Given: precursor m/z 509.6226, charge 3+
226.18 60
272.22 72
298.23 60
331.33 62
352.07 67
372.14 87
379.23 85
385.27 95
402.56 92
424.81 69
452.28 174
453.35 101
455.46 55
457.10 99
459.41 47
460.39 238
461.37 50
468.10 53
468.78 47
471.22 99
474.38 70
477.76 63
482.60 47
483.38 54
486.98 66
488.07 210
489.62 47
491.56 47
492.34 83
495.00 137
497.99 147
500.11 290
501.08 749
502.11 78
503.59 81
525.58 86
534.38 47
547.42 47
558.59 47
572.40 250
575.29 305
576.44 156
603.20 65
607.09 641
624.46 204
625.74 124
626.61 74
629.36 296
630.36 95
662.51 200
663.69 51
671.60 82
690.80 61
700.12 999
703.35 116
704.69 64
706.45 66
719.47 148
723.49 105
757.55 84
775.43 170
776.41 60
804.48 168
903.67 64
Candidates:
1) KGEPIVVTKDEGVR | 99%
Mods: none
Elemental formula: C66H115N19O22
Error: -0.3 ppm
Intensity explained: 41%
Bonds covered: 10 of 13
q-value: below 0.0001
Measured neutral mass: 1525.846 Da
Order not fixed by the main ion series: I5-V6, G12-R14
Fragment ions:
226.18 60 unassigned
272.22 72 unassigned
298.23 60 b(3)-NH3
331.33 62 y(3)
352.07 67 unassigned
372.14 87 unassigned
379.23 85 unassigned
385.27 95 unassigned
402.56 92 unassigned
424.81 69 unassigned
452.28 174 y(8)^2
453.35 101 unassigned
455.46 55 unassigned
457.10 99 unassigned
459.41 47 unassigned
460.39 238 y(4)
461.37 50 y(4) M+1
468.10 53 unassigned
468.78 47 unassigned
471.22 99 unassigned
474.38 70 unassigned
477.76 63 unassigned
482.60 47 unassigned
483.38 54 unassigned
486.98 66 unassigned
488.07 210 unassigned
489.62 47 unassigned
491.56 47 unassigned
492.34 83 unassigned
495.00 137 unassigned
497.99 147 unassigned
500.11 290 unassigned
501.08 749 unassigned
502.11 78 unassigned
503.59 81 unassigned
525.58 86 unassigned
534.38 47 b(10)^2
547.42 47 unassigned
558.59 47 y(10)^2
572.40 250 unassigned
575.29 305 y(5)
576.44 156 unassigned
603.20 65 unassigned
607.09 641 y(11)^2
624.46 204 b(6)
625.74 124 unassigned
626.61 74 unassigned
629.36 296 unassigned
630.36 95 unassigned
662.51 200 y(12)-H2O^2
663.69 51 unassigned
671.60 82 y(12)^2
690.80 61 unassigned
700.12 999 y(13)^2
703.35 116 y(6)
704.69 64 unassigned
706.45 66 b(7)-NH3
719.47 148 unassigned
723.49 105 b(7)
757.55 84 unassigned
775.43 170 unassigned
776.41 60 unassigned
804.48 168 y(7)
903.67 64 y(8)

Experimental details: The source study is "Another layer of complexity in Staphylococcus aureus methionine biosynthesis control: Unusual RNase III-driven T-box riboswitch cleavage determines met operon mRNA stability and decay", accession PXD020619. The sample under study is from Staphylococcus aureus subsp. aureus str. Newman. Conditions of this sample: strain: Newman; material: cells; medium: chemically defined medium without methionine; treatment: methionine addition after methionine deprivation; dose: 10 mM methionine; time: 60 min after methionine addition; method: Orbitrap Elite, label-free. The peptides come from proteins digested with trypsin. How were the ions fragmented? By CID. Expect fragment mass errors of up to 0.5 m/z.